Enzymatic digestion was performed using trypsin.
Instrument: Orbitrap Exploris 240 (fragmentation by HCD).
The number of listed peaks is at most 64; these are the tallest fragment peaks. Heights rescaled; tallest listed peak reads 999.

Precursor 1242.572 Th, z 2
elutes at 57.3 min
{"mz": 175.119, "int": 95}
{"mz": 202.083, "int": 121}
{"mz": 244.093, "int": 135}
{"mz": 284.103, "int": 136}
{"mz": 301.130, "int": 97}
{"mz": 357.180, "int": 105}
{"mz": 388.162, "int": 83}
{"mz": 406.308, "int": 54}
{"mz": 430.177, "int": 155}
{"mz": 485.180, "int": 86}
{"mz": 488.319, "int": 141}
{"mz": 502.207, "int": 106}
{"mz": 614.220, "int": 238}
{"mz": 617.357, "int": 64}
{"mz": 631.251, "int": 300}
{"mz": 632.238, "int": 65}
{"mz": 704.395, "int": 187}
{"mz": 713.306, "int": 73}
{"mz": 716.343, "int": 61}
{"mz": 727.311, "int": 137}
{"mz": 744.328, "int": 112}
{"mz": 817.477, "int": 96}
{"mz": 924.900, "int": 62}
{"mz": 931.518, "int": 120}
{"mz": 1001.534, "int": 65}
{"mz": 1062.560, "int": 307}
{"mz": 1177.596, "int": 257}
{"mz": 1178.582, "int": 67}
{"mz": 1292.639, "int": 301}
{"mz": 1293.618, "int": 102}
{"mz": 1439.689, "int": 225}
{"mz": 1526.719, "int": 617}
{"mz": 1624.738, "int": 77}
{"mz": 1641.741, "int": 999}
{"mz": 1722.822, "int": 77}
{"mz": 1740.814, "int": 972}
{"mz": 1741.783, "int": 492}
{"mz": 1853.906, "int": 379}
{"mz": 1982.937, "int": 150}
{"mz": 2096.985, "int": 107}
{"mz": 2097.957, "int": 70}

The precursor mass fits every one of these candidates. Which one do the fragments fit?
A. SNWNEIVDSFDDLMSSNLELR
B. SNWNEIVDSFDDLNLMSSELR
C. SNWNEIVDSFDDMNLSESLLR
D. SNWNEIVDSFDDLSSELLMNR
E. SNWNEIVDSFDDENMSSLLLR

The peptide is SNWNEIVDSFDDMNLSESLLR (C). b and y ions matched in the spectrum: 16 for A, 16 for B, 21 for C, 16 for D and 16 for E.

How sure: confident, 99%
Annotation: 175.12: y1 +R, 488.32: y4 +SLL, 617.36: y5 +E, 704.40: y6 +S, 817.48: y7 +L, 931.52: y8 +N, 1062.56: y9 +M, 1177.60: y10 +D, 1292.64: y11 +D, 1439.69: y12 +F, 1526.72: y13 +S, 1641.74: y14 +D, 1740.81: y15 +V, 1853.91: y16 +I, 1982.94: y17 +E, 2096.99: y18 +N, 202.08: b2 +SN, 388.16: b3 +W, 502.21: b4 +N, 631.25: b5 +E, 744.33: b6 +I, 1624.74: y14-NH3, 1722.82: y15-H2O, 485.18: b4-NH3, 614.22: b5-NH3, 727.31: b6-NH3, 244.09: internal-NE, 301.13: internal-NW, 357.18: internal-NEI